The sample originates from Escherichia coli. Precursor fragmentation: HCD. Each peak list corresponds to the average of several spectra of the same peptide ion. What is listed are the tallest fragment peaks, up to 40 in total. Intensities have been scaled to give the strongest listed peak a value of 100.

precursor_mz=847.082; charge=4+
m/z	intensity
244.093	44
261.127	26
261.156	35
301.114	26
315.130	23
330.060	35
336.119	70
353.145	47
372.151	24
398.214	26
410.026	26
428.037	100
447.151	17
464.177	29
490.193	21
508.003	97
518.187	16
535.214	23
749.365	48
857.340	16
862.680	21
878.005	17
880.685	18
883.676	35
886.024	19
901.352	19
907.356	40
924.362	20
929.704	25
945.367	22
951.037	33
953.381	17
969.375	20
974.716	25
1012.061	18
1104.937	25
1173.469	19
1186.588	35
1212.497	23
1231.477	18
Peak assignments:
- 261.156: y3 +GGK
- 398.214: y4 +H
- 1212.497: y11
- 1104.937: y20^2
- 1173.469: y21^2 +H
- 883.676: y24^3 +GMD
- 907.356: y25^3 +A
- 951.037: y26^3 +M
- 974.716: y27^3 +A
- 336.119: b3 +YGD
- 464.177: b4 +Q
- 535.214: b5 +A
- 447.151: b4-17
- 518.187: b5-17
- 301.114: internal GDQ
- 315.130: internal DQA
- 372.151: internal GDQA
Sequence: YGDQAMAGMDHSQMMGHMGHGNM[Oxidation]NHMNHGGK
Assignment confidence: 60%
Other contenders: YGDQAMAGMDHSQMMGHMGHGNMNHM[Oxidation]NHGGK (confidence 25%); something else (confidence 15%)